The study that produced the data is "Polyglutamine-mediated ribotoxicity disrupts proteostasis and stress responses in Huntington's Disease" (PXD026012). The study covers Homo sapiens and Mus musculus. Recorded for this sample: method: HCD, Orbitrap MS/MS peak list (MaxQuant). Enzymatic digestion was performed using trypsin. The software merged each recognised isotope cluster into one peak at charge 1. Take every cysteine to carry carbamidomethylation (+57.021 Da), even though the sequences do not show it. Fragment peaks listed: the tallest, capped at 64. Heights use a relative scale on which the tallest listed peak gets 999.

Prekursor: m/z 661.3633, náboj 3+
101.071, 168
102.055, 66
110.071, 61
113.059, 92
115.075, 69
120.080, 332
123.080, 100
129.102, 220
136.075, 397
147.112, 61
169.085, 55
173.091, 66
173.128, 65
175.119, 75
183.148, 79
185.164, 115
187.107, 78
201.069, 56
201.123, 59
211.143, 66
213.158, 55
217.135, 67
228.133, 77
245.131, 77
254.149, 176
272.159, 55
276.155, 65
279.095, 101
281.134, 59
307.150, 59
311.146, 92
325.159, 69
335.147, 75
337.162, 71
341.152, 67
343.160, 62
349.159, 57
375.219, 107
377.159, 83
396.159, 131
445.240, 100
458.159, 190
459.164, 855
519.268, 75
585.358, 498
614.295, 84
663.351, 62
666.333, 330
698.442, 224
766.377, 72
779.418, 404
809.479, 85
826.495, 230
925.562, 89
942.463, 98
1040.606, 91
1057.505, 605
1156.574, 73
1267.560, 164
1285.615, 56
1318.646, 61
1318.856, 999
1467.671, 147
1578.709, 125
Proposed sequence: SRFQFLYDVQLPIVEK
Reliability: 99%
Lower-ranked matches: n/a
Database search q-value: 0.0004 | Measured neutral mass: 1981.068 Da
Annotation: imm Q at 101.07; imm E at 102.06; imm F at 120.08; y(1)-H2O at 129.10; imm Y at 136.08; y(1) at 147.11; y(2) at 276.16; b(5)-NH3 2+ at 325.16; internal DVQ at 343.16; y(3) at 375.22; b(4) at 519.27; y(5) at 585.36; b(5) at 666.33; y(6) at 698.44; b(6) at 779.42; y(7)-NH3 at 809.48; y(7) at 826.50; y(8) at 925.56; b(8) at 1057.51; b(9) at 1156.57